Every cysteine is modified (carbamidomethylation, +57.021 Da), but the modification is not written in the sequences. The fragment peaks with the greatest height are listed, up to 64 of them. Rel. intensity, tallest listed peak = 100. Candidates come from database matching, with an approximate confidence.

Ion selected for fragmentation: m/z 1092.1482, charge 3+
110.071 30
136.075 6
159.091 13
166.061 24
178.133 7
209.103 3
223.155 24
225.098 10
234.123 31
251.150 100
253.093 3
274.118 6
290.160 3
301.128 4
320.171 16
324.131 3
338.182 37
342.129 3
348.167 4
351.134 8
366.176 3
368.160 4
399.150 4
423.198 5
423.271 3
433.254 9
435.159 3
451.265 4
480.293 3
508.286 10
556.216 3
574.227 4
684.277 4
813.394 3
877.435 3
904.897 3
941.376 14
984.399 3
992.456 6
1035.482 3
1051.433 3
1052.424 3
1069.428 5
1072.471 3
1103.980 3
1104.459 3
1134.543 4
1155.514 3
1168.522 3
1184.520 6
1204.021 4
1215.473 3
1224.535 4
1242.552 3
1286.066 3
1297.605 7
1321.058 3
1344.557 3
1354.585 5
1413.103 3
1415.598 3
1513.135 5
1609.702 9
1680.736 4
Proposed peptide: LHSLGPEDEGVYHCAPSAWVQHADYSWY
Confidence in the match: 99%
PTMs: only the fixed ones
Monoisotopic mass: 3273.4250 Da
Precursor error: -0.7 ppm
Protein match: Immunoglobulin superfamily member 8 (IGSF8, Q969P0)
Position in protein: 531-558
Protein's organism: Homo sapiens
Order not fixed by the main ion series: L1-H2, P6-G10, H13-C14, P16-A18, W19-V20, H22-S26, W27-Y28
Fragment annotation:
110.071 30 immonium H
136.075 6 immonium Y
159.091 13 immonium W
166.061 24 unassigned
178.133 7 unassigned
209.103 3 HA internal
223.155 24 a2
225.098 10 HS internal
234.123 31 unassigned
251.150 100 b2
253.093 3 unassigned
274.118 6 SW internal
290.160 3 unassigned
301.128 4 YH internal
320.171 16 b3-H2O
324.131 3 HAD internal
338.182 37 b3
342.129 3 PED internal
348.167 4 unassigned
351.134 8 unassigned
366.176 3 unassigned
368.160 4 y2
399.150 4 GPED internal
423.198 5 unassigned
423.271 3 a4
433.254 9 b4-H2O
435.159 3 unassigned
451.265 4 b4
480.293 3 a5
508.286 10 b5
556.216 3 unassigned
574.227 4 unassigned
684.277 4 unassigned
813.394 3 unassigned
877.435 3 unassigned
904.897 3 unassigned
941.376 14 y7
984.399 3 unassigned
992.456 6 unassigned
1035.482 3 b10
1051.433 3 y8-H2O
1052.424 3 unassigned
1069.428 5 y8
1072.471 3 unassigned
1103.980 3 unassigned
1104.459 3 unassigned
1134.543 4 b11
1155.514 3 unassigned
1168.522 3 unassigned
1184.520 6 unassigned
1204.021 4 unassigned
1215.473 3 unassigned
1224.535 4 unassigned
1242.552 3 unassigned
1286.066 3 unassigned
1297.605 7 b12
1321.058 3 unassigned
1344.557 3 unassigned
1354.585 5 y10
1413.103 3 unassigned
1415.598 3 unassigned
1513.135 5 unassigned
1609.702 9 y13
1680.736 4 y14

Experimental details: Material from Homo sapiens was analysed. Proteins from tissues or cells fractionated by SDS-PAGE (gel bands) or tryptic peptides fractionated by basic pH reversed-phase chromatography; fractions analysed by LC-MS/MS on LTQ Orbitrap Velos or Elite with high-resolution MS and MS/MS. Recorded for this sample: clinical group: histologically normal; time: adult; material: frontal cortex; extract: basic reversed-phase peptide fractionation; method: basic reversed-phase fractionation, LTQ Orbitrap Elite; fraction: 18. Fragmentation type: HCD.